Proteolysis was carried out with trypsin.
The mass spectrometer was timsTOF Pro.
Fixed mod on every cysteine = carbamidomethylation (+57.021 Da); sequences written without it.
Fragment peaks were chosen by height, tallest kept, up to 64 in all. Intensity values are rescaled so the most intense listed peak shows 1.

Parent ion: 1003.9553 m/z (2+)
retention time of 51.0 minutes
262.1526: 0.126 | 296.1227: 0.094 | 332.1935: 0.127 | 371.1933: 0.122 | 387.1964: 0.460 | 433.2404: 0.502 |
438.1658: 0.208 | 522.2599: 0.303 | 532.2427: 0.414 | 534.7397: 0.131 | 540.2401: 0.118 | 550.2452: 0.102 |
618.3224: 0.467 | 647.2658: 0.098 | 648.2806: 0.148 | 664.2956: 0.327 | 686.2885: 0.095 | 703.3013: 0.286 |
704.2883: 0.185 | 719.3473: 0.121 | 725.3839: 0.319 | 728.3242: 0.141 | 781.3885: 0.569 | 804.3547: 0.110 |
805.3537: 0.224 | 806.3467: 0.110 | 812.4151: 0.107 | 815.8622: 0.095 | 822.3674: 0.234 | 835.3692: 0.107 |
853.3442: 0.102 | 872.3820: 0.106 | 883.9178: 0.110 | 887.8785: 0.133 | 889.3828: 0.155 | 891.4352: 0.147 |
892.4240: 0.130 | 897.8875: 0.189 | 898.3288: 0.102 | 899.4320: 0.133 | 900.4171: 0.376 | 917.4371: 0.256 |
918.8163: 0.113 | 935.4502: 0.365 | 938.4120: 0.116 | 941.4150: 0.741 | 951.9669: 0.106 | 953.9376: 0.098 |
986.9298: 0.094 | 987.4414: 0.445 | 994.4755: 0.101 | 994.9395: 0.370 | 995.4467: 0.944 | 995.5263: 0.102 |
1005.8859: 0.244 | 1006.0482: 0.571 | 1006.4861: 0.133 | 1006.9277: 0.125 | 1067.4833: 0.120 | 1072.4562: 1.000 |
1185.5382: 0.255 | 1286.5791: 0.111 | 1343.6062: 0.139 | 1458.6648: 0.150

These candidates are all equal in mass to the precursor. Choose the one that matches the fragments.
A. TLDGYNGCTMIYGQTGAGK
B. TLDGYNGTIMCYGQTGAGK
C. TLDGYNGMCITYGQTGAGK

Candidate B.

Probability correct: 99%
Matched peaks:
332.1935	y4
433.2404	y5
522.2599	a5
532.2427	b5-H2O
550.2452	b5
618.3224	y7
647.2658	b6-NH3
664.2956	b6
703.3013	b7-H2O
704.2883	b7-NH3
781.3885	y8
804.3547	b8-H2O
822.3674	b8
887.8785	y17-H2O^2
917.4371	b9-H2O
935.4502	b9
941.4150	y9
994.9395	precursor-H2O^2
995.4467	precursor-NH3^2
1072.4562	y10
1185.5382	y11
1286.5791	y12
1343.6062	y13